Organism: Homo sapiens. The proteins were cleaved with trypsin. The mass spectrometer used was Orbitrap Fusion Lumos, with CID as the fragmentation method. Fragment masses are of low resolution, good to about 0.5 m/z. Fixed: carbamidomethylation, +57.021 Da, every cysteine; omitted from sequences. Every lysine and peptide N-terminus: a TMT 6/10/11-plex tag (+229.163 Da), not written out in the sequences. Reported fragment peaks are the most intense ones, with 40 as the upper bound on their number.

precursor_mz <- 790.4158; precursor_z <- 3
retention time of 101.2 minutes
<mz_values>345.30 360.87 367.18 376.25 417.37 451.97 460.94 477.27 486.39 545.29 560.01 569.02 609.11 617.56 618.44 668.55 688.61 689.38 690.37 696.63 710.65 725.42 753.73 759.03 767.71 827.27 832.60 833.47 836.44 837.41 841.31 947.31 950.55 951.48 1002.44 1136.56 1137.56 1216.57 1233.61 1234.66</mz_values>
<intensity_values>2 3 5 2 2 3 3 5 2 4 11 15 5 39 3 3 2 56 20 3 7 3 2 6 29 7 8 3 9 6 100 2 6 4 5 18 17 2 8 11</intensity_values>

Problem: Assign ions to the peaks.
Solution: y1 +K (376.25); y2 +T (477.27); y4 +PD (689.38); y4^2+ (345.30); y5 +F (836.44); y6 +N (950.55); y10^2+ (725.42); y16^2+ (1002.44); b1 +H (367.18); b5^2+ (360.87); b6 +L (833.47); b6^2+ (417.37); b7^2+ +S (460.94); b12^2+ (767.71); b13^2+ +F (841.31); b9^2+ or y7^2+ (569.02); y8^2+ or b10^2+ (617.56); y7 or b9 (1136.56); y8 or b10 (1233.61); y4 13C (690.37); y5 13C (837.41); y6 13C (951.48)

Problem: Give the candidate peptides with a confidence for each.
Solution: HPGQALSSEPWNFPDTK [0.99]

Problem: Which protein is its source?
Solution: Trimethylguanosine synthase (TGS1, Q96RS0), residues 218 to 234.

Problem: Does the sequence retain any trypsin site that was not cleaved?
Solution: No missed sites.